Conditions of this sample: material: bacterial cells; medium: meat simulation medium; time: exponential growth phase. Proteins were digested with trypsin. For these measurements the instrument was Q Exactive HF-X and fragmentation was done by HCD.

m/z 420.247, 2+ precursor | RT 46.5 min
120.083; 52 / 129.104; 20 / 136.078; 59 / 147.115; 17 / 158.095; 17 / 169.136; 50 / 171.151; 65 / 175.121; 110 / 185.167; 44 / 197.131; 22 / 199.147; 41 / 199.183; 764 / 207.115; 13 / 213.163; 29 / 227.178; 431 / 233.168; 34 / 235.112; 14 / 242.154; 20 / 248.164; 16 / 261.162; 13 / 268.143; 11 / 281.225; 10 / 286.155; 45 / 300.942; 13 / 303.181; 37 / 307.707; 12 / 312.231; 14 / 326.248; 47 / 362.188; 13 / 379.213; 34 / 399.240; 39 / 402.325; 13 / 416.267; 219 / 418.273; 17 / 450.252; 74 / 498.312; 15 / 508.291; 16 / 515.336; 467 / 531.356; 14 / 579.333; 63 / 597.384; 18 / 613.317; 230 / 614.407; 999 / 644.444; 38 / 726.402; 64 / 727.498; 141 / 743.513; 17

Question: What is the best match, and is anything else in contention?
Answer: LLYAFGR
Conf.: very high, 99%
Alternatives: none close

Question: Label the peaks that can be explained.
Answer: 120.083 imm(F); 136.078 imm(Y); 158.095 y1-NH3; 175.121 y1; 199.183 a2; 207.115 int. YA-CO; 227.178 b2; 235.112 int. YA; 362.188 y3-NH3; 379.213 y3; 450.252 y4; 613.317 y5; 726.402 y6
Likely interfering peptide: LLVVLQR, charge 2, m/z 420.79; its peaks: 303.181 y2; 326.248 b3; 416.267 y3; 515.336 y4; 614.407 y5